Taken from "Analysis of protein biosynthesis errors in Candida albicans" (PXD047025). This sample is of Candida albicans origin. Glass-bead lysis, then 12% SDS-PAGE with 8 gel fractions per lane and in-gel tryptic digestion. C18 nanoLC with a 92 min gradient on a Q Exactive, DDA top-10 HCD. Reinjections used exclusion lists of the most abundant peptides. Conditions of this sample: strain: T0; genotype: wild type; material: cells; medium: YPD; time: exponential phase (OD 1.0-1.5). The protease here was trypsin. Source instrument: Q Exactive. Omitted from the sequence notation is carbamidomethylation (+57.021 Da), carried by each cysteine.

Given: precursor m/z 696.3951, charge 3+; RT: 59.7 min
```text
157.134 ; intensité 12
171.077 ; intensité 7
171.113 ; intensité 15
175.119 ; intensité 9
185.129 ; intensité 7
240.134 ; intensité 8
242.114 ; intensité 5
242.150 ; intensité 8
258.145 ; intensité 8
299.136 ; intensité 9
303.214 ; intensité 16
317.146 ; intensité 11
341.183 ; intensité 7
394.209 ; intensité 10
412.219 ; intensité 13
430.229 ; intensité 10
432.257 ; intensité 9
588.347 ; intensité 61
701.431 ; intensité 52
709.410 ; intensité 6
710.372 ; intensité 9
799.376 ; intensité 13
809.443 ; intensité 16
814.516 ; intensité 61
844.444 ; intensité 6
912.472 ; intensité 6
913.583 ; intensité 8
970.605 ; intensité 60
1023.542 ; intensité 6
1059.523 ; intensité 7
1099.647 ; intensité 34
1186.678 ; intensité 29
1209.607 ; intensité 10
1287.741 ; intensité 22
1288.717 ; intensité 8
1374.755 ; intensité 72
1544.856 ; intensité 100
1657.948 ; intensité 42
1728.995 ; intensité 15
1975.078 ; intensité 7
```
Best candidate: LGSTAIGISTSEGVILGVEKR
Conf.: 0.99
Other contenders: none close
PTMs: none | Source protein: Proteasome subunit alpha type (PUP2, Q59PZ1) | Organism: Candida albicans
Fragment matches:
y(15)+: 1544.86
y(13)+: 1374.76
y(5)+: 588.35
y(7)+: 814.52
y(9)+: 970.61
y(6)+: 701.43
y(16)+: 1657.95
y(10)+: 1099.65
y(11)+: 1186.68
y(2)+: 303.21
y(17)+: 1729.00
b(2)+: 171.11
b(5)-H2O+: 412.22
internal AI-CO: 157.13
internal GSTA: 317.15
b(5)+: 430.23
y(3)+: 432.26
y(1)+: 175.12
y(8)+: 913.58
b(3)+: 258.15
internal AIG: 242.15
b(3)-H2O+: 240.13
internal AI: 185.13
b(4)-H2O+: 341.18